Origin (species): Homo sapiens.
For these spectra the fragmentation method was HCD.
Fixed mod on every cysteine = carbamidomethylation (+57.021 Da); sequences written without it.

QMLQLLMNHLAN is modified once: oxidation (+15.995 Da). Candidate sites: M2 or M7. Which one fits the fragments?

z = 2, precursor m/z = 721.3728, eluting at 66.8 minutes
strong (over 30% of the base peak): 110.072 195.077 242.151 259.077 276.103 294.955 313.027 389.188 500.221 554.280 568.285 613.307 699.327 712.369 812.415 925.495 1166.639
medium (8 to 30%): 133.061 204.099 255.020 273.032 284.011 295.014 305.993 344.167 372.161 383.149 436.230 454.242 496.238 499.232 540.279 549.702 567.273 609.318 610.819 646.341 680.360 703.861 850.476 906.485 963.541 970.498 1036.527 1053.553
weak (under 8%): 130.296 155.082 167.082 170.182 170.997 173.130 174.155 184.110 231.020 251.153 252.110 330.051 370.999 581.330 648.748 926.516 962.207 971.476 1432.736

The modification is assigned to M2: QM(+15.99)LQLLMNHLAN. Placement on M2 fits y6 at 699.327, y7 at 812.415 and y8 at 925.495; placement on M7 does not.

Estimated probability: 99%
Labelled peaks: imm. H (110.072) | y1 (133.061) | y2 (204.099) | int LQ (242.151) | int HL (251.153) | int NH (252.110) | b2-NH3 (259.077) | b2 (276.103) | b3-NH3 (372.161) | int MNH (383.149) | b3 (389.188) | y4-H2O (436.230) | y4 (454.242) | int LMNH (496.238) | b4-H2O (499.232) | b4-NH3 (500.221) | b9-H2O++ (554.280) | y5 (568.285) | b10-H2O++ (610.819) | b5-NH3 (613.307) | b11-H2O++ (646.341) | y6 (699.327) | parent-H2O++ (712.369) | y7 (812.415) | y8 (925.495) | b8-H2O (970.498) | b8-NH3 (971.476) | y9-NH3 (1036.527) | y9 (1053.553) | y10 (1166.639)